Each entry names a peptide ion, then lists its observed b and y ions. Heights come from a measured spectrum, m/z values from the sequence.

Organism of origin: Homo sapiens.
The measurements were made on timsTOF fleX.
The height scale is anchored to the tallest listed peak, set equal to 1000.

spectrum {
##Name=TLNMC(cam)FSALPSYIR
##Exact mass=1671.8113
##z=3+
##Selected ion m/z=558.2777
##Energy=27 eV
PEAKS
288.203, 621 [y2]; 318.179, 668 [y5 2+]; 460.222, 331 [b4]; 538.298, 468 [y4]; 635.351, 1000 [y5]; 748.435, 213 [y6]; 819.472, 355 [y7]; 854.354, 361 [b7]; 906.504, 59 [y8]; 925.391, 343 [b8];
1053.573, 491 [y9]
}

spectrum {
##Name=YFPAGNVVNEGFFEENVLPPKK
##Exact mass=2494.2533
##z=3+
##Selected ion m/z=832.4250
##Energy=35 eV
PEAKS
311.139, 1000 [b2]; 469.313, 570 [y4]; 479.229, 289 [b4]; 582.397, 889 [y5]; 650.293, 289 [b6]; 749.362, 659 [b7]; 795.509, 89 [y7]; 824.422, 81 [y14 2+]; 848.430, 244 [b8]; 873.957, 452 [y15 2+];
923.491, 370 [y16 2+]; 924.551, 333 [y8]; 1009.023, 526 [y18 2+]; 1044.542, 259 [y19 2+]; 1091.516, 422 [b10]; 1093.068, 607 [y20 2+]; 1200.662, 222 [y10]
}

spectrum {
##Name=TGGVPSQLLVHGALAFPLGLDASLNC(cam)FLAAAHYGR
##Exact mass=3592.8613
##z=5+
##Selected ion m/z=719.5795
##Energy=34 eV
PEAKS
395.204, 295 [y3]; 532.263, 416 [y4]; 545.306, 410 [b11 2+]; 603.300, 619 [y5]; 609.336, 462 [b13 2+]; 640.304, 682 [y11 2+]; 665.878, 382 [b14 2+]; 674.337, 289 [y6]; 696.846, 503 [y12 2+]; 701.396, 376 [b15 2+];
740.362, 1000 [y13 2+]; 745.374, 295 [y7]; 774.930, 509 [b16 2+]; 775.880, 387 [y14 2+]; 823.457, 277 [b17 2+]; 833.394, 364 [y15 2+]; 858.458, 486 [y8]; 889.936, 457 [y16 2+]; 908.509, 243 [b19 2+]; 918.447, 434 [y17 2+];
1005.526, 75 [y9]; 1023.515, 358 [y19 2+]; 1089.605, 214 [b11]; 1165.557, 330 [y10]; 1279.600, 330 [y11]
}

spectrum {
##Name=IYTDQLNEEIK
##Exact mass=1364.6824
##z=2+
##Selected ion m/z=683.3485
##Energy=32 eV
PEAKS
389.239, 905 [y3]; 493.229, 457 [b4]; 621.288, 619 [b5]; 745.409, 581 [y6]; 873.468, 1000 [y7]; 977.457, 362 [b8]; 988.495, 705 [y8]; 1089.542, 600 [y9]; 1219.584, 352 [b10]; 1252.606, 657 [y10]
}

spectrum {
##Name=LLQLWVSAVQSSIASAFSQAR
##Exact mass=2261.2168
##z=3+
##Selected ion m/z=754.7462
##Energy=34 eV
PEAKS
355.234, 357 [b3]; 374.215, 368 [y3]; 383.696, 323 [y7 2+]; 461.247, 235 [y4]; 468.318, 151 [b4]; 608.315, 302 [y5]; 626.818, 246 [y12 2+]; 654.397, 408 [b5]; 679.352, 474 [y6]; 753.466, 728 [b6];
755.386, 235 [y15 2+]; 766.384, 551 [y7]; 804.921, 327 [y16 2+]; 837.421, 1000 [y8]; 840.498, 40 [b7]; 897.960, 445 [y17 2+]; 911.535, 312 [b8]; 950.505, 438 [y9]; 954.502, 213 [y18 2+]; 1010.603, 272 [b9];
1018.532, 302 [y19 2+]; 1037.537, 154 [y10]; 1124.569, 177 [y11]; 1138.662, 206 [b10]; 1252.628, 92 [y12]; 1425.810, 132 [b13]
}

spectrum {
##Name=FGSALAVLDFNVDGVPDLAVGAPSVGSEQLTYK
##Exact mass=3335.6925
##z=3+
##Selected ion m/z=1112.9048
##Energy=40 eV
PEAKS
604.812, 1000 [y11 2+]; 759.440, 874 [b8]; 916.475, 828 [y18 2+]; 925.463, 115 [y8]; 1279.653, 517 [y12]
}

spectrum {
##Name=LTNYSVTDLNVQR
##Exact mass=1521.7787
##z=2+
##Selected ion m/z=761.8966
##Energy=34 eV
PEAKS
303.178, 161 [y2]; 329.182, 211 [b3]; 492.245, 277 [b4]; 516.289, 228 [y4]; 579.277, 207 [b5]; 629.373, 242 [y5]; 678.346, 179 [b6]; 744.400, 221 [y6]; 779.393, 200 [b7]; 845.448, 1000 [y7];
894.420, 298 [b8]; 944.516, 214 [y8]; 1031.548, 477 [y9]; 1121.547, 239 [b10]; 1194.611, 218 [y10]; 1220.616, 200 [b11]; 1308.654, 207 [y11]
}

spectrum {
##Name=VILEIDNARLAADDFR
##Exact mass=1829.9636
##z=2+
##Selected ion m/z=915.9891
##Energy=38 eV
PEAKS
322.187, 342 [y2]; 437.214, 569 [y3]; 552.241, 708 [y4]; 623.278, 764 [y5]; 694.315, 1000 [y6]; 807.400, 642 [y7]; 1024.579, 512 [b9]; 1137.663, 219 [b10]; 1208.700, 268 [b11]; 1263.608, 504 [y11];
1279.737, 528 [b12]; 1509.791, 439 [b14]
}

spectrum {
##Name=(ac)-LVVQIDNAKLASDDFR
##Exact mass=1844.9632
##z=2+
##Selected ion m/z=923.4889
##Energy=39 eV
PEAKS
552.241, 565 [y4]; 639.273, 652 [y5]; 710.310, 1000 [y6]; 823.394, 859 [y7]; 1023.583, 620 [b9]; 1136.569, 326 [y10]; 1136.667, 815 [b10]; 1207.704, 511 [b11]; 1294.737, 467 [b12]
}